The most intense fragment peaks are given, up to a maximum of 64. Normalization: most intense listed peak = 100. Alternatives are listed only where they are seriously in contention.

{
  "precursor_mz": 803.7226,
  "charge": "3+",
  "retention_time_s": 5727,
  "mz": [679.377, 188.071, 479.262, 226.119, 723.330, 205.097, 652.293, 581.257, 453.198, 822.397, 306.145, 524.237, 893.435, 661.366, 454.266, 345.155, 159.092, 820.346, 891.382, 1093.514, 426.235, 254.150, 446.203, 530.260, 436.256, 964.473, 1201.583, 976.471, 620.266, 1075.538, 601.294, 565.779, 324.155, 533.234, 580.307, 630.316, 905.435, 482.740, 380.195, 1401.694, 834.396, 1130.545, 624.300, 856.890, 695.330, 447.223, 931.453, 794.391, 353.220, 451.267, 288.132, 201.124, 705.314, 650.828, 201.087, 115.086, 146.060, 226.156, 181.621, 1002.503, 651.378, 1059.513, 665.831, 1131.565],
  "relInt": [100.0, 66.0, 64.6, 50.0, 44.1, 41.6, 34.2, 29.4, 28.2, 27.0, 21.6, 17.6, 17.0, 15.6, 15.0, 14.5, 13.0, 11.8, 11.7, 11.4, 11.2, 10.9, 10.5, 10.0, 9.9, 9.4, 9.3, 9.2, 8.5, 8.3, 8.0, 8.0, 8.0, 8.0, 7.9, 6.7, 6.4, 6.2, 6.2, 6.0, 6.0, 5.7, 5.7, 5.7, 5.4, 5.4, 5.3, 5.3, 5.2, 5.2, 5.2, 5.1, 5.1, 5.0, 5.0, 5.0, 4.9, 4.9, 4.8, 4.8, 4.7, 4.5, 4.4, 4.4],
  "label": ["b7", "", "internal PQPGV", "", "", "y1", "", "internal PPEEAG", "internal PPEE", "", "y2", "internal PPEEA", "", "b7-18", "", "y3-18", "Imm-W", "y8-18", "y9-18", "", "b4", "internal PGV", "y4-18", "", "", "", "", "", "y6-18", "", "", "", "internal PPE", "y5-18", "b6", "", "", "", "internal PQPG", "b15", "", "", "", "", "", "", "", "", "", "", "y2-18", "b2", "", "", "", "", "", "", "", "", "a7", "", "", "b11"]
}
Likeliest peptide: VTPQPGVPPEEAGAAVAAESSTGTW (90%)
Modifications: none
Calculated mass: 2408.1496 Da
Intensity explained: 50%
Cleavages seen: 8 of 24
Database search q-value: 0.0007
Stretches of unproven order: V1-T2, P3-Q4, P5-G6, P8-E11, A12-A15, V16-G23

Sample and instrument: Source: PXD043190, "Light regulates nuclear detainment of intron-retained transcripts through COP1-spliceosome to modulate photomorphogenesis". Derived from Arabidopsis thaliana. Sample details: genotype: DCS2 overexpression (YFP tag); treatment: immunoprecipitation bait DCS2 (YFP tag). Protein cleavage by trypsin. Instrument used: Orbitrap Fusion. Fragmentation used: HCD.